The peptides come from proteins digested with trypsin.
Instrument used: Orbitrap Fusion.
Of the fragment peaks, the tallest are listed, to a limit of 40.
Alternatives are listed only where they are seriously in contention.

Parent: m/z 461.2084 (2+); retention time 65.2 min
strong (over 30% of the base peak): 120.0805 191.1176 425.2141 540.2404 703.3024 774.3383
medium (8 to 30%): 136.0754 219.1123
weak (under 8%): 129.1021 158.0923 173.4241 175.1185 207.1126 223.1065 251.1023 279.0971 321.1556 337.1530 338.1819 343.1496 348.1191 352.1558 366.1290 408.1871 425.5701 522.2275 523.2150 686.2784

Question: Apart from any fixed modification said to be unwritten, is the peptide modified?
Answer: No.

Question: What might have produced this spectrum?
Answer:
- FAYDSYR [very strong, 99%]

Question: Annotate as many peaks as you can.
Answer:
- 120.0805: imm F
- 136.0754: imm Y
- 158.0923: y1-NH3
- 175.1185: y1
- 191.1176: a2
- 219.1123: b2
- 223.1065: internal-SY-CO
- 251.1023: internal-SY
- 279.0971: internal-YD
- 321.1556: y2-NH3
- 338.1819: y2
- 343.1496: y5-H2O++
- 348.1191: internal-YDS-H2O
- 352.1558: y5++
- 366.1290: internal-YDS
- 408.1871: y3-NH3
- 425.2141: y3
- 522.2275: y4-H2O
- 523.2150: y4-NH3
- 540.2404: y4
- 686.2784: y5-NH3
- 703.3024: y5
- 774.3383: y6

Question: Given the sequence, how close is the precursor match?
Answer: -0.6 ppm, based on a calculated m/z of 461.2087.

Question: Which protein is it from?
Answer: Pyruvate, phosphate dikinase (ppdK, A0A3E2VQK9, Enterocloster citroniae), residues 128 to 134 (other genes whose proteins hold it: 2).